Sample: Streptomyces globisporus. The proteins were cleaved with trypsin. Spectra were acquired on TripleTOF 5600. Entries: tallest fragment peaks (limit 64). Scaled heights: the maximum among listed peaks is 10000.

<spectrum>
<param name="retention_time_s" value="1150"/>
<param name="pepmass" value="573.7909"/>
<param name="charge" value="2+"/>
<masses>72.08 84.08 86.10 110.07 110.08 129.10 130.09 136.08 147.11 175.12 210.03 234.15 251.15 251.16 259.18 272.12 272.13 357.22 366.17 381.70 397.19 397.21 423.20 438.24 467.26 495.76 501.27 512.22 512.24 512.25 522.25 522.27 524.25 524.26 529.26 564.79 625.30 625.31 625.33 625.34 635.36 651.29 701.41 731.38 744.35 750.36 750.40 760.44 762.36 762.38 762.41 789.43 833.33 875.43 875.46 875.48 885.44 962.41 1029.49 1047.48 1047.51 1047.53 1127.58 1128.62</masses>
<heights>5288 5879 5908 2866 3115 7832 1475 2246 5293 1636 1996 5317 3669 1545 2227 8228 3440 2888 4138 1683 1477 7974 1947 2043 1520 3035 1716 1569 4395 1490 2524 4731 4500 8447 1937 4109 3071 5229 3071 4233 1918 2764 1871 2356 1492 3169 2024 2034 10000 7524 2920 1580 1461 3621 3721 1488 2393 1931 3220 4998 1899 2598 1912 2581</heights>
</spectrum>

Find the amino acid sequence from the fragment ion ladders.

The neutral mass of the precursor (m/z 573.7909, 2+) is 1145.567 Da.

y series, reading in from the C-terminus, initial value water plus a proton (19.018):
y1 147.11: +128.09 = K
y2 234.15: +87.04 = S
y3 397.21: +163.06 = Y
y4 512.24: +115.03 = D
y5 625.31: +113.07 = L/I
y6 762.38: +137.07 = H
y7 875.46: +113.08 = L/I
y9 1047.51: +172.05 = a gap consistent with D + G
Spacing between the final y ion and MH+: 99.06 = V

b-ion series, N-terminus onward, starting at 1.007 (a proton):
b? 272.12: +271.11 = a gap consistent with D + R
b? 522.27: +250.15 = a gap consistent with H + L/I
b? 635.36: +113.09 = L/I
b? 750.40: +115.04 = D
Remainder from the last b ion to MH+ minus water: 378.16 = a gap of unknown composition

From these steps alone: V[172.05]LHLDYSK. L stands for leucine or isoleucine, which have the same mass.

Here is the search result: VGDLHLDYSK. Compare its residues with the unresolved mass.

172.05 Da is GD, whose residues add up to 172.048.
Calculated mass 1145.572 Da; observed 1145.567 Da.

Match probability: 0.99
Peak annotations:
y1: 147.11
y2: 234.15
y3: 397.21
y4: 512.24
y5: 625.31
y6: 762.38
y6++: 381.70
y7: 875.46
y7++: 438.24
y8++: 495.76
y9: 1047.51
y9++: 524.26
b3: 272.12
b5: 522.27
b6: 635.36
b7: 750.40
y1-NH3: 130.09
y6-H2O: 744.35
y9-H2O: 1029.49
a2: 129.10
p-H2O++: 564.79
internal LH: 251.15
internal GDLH: 423.20
Imm-V: 72.08
Imm-K-NH3: 84.08
Imm-L/I: 86.10
Imm-Y: 136.08